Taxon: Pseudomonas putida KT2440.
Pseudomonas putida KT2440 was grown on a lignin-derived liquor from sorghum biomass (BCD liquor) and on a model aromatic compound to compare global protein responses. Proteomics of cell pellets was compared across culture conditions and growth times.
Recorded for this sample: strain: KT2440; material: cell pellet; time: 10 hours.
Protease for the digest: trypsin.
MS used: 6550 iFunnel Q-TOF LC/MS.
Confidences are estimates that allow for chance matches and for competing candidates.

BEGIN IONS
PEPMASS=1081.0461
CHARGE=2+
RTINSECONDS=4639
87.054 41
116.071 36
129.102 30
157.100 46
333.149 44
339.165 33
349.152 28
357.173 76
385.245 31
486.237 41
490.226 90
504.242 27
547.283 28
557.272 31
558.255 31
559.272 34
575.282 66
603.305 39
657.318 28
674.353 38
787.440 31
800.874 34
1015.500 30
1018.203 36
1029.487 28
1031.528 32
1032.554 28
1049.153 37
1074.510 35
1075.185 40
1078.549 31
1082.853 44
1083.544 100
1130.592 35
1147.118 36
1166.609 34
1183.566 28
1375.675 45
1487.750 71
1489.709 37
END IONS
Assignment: ELNFAVIDEVDSILIDEAR, 0.90
PTMs: none
Monoisotopic mass: 2160.0950 Da
Precursor error: -8.0 ppm
Share of listed intensity explained: 46%
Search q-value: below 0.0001
Protein: Protein translocase subunit SecA (secA, Q88N69)
Location: 202-220
Precursor neutral mass: 2160.078 Da
Residues whose order the peaks leave open: E1-N3, D8-V10, D11-L14, D16-R19
Fragment assignments: y4 at 490.226, b3 at 357.173, y13 at 1487.750, b5 at 575.282, imm(N) at 87.054, b4-H2O at 486.237, y5 at 603.305, b6 at 674.353, b10 at 1130.592, b3-H2O at 339.165, y9 at 1031.528, b7 at 787.440, b5-H2O at 557.272, b5-NH3 at 558.255, a5 at 547.283, b6-NH3 at 657.318, b4 at 504.242